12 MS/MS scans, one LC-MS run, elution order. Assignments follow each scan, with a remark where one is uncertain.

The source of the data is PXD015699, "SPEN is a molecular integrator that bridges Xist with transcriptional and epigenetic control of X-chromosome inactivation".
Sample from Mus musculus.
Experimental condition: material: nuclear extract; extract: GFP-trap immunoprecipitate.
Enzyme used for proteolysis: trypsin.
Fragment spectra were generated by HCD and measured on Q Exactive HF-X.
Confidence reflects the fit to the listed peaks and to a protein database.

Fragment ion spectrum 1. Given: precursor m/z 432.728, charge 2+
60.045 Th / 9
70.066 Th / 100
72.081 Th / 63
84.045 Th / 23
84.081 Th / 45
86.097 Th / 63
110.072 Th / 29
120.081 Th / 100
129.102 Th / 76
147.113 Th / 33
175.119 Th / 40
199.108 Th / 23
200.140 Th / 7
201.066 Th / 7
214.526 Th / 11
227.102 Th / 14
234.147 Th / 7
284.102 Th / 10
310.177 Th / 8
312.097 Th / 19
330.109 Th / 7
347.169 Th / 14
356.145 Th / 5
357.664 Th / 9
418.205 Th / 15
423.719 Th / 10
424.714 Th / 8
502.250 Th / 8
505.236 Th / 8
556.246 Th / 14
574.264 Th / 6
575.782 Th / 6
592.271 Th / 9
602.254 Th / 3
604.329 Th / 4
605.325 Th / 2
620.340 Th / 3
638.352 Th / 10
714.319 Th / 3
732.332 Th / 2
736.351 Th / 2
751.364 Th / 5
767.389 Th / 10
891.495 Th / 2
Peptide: KMLEESK (50%)
Fragment matches:
- 147.113: y1 +K
- 234.147: y2 +S
- 605.325: y5 +LEE
- 736.351: y6 +M
- 129.102: y1-H2O
- 423.719: precursor-H2O++
- 60.045: Imm-S
- 84.045: Imm-E-H2O
- 84.081: Imm-K-NH3
- 86.097: Imm-L/I

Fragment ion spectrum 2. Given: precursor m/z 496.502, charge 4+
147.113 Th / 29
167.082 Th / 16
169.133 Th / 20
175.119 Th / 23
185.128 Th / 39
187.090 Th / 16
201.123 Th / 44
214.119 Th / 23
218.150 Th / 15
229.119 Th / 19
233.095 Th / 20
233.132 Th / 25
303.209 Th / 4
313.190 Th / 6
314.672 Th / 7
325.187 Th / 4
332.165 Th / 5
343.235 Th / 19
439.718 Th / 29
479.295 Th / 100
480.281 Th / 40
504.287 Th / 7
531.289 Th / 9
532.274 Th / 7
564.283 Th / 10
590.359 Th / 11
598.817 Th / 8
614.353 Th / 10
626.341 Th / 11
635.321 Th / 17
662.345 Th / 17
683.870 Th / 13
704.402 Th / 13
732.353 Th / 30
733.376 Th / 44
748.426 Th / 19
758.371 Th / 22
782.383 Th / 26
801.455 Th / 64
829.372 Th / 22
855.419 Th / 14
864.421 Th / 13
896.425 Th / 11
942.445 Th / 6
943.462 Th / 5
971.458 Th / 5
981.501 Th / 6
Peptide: VEMEQGLSKETHEAAPVK (90%)
Modified residues: none; Matched intensity: 17%
Fragment matches:
- 147.113: y1 +K
- 343.235: y3 +PV
- 614.353: y6 +EAA
- 981.501: y9 +ETH
- 598.817: y11++ +SK
- 683.870: y13++ +GL
- 229.119: b2 +VE
- 201.123: a2
- 332.165: a3

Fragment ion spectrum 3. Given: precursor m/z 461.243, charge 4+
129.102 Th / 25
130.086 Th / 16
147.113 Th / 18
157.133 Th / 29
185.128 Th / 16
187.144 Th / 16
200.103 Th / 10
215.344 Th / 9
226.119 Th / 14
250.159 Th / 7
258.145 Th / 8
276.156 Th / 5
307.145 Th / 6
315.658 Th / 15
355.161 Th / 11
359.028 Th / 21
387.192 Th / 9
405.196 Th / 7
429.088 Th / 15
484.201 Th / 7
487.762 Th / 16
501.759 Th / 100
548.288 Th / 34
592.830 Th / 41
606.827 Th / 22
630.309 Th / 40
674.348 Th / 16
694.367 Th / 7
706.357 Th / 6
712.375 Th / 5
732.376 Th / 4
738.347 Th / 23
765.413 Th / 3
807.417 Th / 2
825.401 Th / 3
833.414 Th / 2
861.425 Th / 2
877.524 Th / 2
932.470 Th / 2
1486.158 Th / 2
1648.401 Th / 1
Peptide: LREFEGRGGPLPQEEK (90%)
Modified residues: none; Matched intensity: 51%
Fragment matches:
- 147.113: y1 +K
- 276.156: y2 +E
- 405.196: y3 +E
- 630.309: y5 +PQ
- 315.658: y5++
- 501.759: b9++
- 606.827: b11++ +PL
- 129.102: y1-H2O
- 130.086: y1-NH3
- 258.145: y2-H2O
- 387.192: y3-H2O
- 307.145: y5-NH3++
- 226.119: internal PQ
- 355.161: internal PQE
- 484.201: internal PQEE

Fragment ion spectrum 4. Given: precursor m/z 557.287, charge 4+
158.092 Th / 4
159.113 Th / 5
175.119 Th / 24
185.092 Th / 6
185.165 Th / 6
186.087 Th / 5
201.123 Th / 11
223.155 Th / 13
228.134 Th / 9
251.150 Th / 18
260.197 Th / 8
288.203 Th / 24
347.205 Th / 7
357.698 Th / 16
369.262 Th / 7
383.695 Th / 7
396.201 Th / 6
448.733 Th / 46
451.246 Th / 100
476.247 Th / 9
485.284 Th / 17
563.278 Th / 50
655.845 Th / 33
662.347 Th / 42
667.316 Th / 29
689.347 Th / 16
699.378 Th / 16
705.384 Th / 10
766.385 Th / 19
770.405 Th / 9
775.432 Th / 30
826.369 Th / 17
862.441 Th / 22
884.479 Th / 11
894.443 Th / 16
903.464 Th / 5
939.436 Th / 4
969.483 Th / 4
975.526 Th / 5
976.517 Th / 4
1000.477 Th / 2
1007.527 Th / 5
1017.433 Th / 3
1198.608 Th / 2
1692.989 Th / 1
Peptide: unassigned

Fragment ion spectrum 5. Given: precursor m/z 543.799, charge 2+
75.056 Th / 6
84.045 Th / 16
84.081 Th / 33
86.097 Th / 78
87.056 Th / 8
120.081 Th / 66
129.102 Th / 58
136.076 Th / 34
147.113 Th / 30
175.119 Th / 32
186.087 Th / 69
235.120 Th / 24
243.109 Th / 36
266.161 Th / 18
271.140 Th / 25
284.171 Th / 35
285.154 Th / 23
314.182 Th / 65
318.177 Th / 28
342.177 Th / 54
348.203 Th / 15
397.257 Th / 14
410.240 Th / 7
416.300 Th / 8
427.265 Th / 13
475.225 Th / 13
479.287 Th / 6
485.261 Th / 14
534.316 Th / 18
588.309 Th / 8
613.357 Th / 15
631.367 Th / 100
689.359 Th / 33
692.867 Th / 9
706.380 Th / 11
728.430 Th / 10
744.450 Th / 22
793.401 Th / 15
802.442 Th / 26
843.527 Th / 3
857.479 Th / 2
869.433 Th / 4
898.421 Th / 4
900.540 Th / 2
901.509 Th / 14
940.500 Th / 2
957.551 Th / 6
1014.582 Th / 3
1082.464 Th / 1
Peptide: unknown

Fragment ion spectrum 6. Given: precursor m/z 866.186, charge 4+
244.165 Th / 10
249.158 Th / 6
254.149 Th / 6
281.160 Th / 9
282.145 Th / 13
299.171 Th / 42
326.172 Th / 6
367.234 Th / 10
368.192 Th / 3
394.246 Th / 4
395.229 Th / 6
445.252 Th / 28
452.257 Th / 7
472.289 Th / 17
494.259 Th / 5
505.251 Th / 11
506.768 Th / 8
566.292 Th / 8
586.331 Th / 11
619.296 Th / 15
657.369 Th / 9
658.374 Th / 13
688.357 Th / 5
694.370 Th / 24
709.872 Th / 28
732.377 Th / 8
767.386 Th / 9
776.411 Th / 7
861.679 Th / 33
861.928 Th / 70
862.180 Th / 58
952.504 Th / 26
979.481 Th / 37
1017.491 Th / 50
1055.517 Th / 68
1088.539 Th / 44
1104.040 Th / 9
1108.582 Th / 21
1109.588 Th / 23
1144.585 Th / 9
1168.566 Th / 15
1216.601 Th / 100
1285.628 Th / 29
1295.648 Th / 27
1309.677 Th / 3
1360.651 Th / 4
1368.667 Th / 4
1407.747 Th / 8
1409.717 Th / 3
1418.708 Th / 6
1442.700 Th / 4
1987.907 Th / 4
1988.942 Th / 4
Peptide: QAVINGPNVHPGASMVINEDGSRTALSSVDAAQR (60%)
Fragment matches:
- 445.252: y4
- 709.872: y14++
- 767.386: y15++ +D
- 1104.040: y21++
- 1216.601: y24++ +PGA
- 979.481: y29+++
- 1017.491: y30+++ +N
- 299.171: b3 +QAV
- 281.160: b3-H2O
- 282.145: b3-NH3
- 394.246: b4-H2O
- 395.229: b4-NH3
- 566.292: b6-NH3
- 776.411: b8-H2O
- 506.768: b10-H2O++
- 1109.588: b11-H2O
- 861.679: precursor-H2O++++
- 861.928: precursor-NH3++++
- 368.192: internal GPNV
- 862.180: precursor-NH3++++ M+1

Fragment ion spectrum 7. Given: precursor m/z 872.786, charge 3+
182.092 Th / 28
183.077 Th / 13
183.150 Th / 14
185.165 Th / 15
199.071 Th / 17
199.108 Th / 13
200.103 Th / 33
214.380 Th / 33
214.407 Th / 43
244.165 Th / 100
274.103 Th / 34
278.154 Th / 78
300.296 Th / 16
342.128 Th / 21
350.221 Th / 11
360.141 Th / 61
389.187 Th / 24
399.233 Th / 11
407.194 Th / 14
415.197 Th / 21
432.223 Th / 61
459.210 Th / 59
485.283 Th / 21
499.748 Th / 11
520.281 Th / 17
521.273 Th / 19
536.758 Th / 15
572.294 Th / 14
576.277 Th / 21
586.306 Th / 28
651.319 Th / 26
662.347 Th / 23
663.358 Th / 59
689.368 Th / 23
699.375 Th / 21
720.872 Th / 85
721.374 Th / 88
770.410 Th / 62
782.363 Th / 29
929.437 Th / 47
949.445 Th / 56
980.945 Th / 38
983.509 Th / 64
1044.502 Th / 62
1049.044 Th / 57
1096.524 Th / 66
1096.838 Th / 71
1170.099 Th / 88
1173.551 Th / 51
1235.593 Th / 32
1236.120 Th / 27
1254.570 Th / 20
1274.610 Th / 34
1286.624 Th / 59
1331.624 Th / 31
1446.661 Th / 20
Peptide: RLELRKEVEGDDVPESIMLEMK (90%)
Modified residues: none; Matched intensity: 37%
Fragment matches:
- 278.154: y2 +MK
- 407.194: y3 +E
- 520.281: y4 +L
- 651.319: y5 +M
- 399.233: b3 +RLE
- 663.358: b11++
- 720.872: b12++ +D
- 770.410: b13++ +V
- 983.509: b17++
- 1049.044: b18++ +M
- 1170.099: b20++ +LE
- 389.187: y3-H2O
- 1274.610: y11-NH3
- 1446.661: y13-NH3
- 1044.502: y18-NH3++
- 721.374: b12++ M+1

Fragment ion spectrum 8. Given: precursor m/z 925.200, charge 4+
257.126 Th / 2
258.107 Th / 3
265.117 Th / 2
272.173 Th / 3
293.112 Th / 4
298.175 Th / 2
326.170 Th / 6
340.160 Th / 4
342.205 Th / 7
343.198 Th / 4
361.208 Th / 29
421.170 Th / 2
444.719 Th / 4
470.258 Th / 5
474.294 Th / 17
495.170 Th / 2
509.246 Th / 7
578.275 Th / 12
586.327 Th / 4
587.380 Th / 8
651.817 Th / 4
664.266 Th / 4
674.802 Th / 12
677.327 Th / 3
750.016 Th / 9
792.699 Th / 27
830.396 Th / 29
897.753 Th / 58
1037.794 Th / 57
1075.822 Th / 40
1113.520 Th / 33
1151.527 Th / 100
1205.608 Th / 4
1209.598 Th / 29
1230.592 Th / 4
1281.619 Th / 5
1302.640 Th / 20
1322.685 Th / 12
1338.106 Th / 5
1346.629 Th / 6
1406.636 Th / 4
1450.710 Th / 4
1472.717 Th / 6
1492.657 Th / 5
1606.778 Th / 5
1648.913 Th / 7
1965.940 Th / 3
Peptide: MLSDREREMAEIRDQMQQQLSDYEQLLDVK (90%)
Modified residues: none; Matched intensity: 71%
Fragment matches:
- 361.208: y3 +DVK
- 474.294: y4 +L
- 587.380: y5 +L
- 1209.598: y10
- 1322.685: y11 +L
- 1965.940: y16
- 444.719: b7++
- 509.246: b8++ +E
- 674.802: b11++ +MAE
- 578.275: b14+++ +IRD
- 750.016: b18+++
- 792.699: b19+++ +Q
- 830.396: b20+++ +L
- 897.753: b22+++ +SD
- 1037.794: b25+++ +YEQ
- 1151.527: b28+++ +LLD
- 343.198: y3-H2O
- 257.126: internal QQ
- 258.107: internal EQ
- 265.117: internal YE-CO
- 293.112: internal YE
- 342.205: internal LLD
- 421.170: internal YEQ
- 470.258: internal QLLD
- 495.170: internal SDYE

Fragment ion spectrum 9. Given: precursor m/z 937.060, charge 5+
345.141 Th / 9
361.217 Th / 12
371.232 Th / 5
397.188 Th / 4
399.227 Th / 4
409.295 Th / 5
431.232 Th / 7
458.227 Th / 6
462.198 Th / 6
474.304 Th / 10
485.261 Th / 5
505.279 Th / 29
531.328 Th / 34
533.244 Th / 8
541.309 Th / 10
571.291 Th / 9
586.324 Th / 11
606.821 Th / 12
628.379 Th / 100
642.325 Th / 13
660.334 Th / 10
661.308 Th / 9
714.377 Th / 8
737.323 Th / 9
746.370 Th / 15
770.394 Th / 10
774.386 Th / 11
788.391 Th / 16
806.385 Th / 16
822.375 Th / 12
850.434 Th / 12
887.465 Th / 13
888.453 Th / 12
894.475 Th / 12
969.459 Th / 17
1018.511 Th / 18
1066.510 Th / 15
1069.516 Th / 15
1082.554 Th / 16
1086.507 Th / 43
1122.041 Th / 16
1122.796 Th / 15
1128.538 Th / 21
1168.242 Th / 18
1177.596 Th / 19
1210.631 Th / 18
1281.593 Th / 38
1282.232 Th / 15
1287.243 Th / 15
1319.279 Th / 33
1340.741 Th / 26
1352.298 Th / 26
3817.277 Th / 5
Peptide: no peptide assigned

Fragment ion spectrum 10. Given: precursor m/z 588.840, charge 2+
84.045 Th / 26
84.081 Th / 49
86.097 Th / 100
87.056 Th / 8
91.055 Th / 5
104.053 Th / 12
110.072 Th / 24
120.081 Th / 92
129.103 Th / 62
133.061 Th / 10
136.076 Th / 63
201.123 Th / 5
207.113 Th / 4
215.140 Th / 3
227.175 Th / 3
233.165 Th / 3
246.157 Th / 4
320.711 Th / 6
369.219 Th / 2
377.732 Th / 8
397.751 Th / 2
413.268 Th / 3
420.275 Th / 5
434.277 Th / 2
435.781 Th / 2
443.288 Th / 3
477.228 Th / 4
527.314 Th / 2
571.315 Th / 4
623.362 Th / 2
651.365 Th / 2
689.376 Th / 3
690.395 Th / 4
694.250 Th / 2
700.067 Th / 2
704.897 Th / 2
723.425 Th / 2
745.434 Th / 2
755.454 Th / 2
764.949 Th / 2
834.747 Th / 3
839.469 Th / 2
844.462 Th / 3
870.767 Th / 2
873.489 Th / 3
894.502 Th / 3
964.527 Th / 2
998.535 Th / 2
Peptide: unassigned

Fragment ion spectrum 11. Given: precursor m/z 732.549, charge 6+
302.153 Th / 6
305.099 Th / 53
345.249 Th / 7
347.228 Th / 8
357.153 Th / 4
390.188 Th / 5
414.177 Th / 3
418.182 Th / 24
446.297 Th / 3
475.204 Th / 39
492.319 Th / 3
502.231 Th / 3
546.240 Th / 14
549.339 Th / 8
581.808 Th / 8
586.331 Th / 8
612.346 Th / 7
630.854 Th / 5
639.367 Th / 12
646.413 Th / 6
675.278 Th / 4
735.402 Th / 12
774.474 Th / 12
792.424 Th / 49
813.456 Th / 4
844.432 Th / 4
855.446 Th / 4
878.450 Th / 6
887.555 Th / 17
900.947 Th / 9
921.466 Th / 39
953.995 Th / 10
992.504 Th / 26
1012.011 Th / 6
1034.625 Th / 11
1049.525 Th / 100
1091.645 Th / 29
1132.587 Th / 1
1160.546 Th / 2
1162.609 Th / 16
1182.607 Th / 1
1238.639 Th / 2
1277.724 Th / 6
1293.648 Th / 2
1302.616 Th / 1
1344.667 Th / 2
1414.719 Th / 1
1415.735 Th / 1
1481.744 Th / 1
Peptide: NLRDLLTDEPFSRQDIITLQDPTNLDKFNVSNFFHVK (60%)
Fragment matches:
- 878.450: y7
- 1238.639: y10 +FNV
- 1481.744: y12 +DK
- 953.995: y16++
- 1182.607: y20++
- 612.346: b5
- 900.947: b15++
- 1344.667: y23-NH3++
Apparently also in the isolation window: TSWGFLQSLVSIK, 2+, precursor 733.41. Ions: y3 347.228, y4 446.297, y6 646.413, y7 774.474, y8 887.555, y9 1034.625, y10 1091.645, y11 1277.724

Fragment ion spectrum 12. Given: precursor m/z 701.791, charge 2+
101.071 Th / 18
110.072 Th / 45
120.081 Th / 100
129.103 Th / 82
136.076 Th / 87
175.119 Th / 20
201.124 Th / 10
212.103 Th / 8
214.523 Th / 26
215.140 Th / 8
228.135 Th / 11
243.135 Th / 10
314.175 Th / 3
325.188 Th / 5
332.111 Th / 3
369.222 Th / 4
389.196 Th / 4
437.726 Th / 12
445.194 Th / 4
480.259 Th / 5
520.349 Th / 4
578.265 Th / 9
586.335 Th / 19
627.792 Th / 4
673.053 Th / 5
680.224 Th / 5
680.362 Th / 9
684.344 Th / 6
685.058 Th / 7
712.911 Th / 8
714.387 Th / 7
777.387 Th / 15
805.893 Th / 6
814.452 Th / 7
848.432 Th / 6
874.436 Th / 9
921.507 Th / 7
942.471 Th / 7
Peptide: unassigned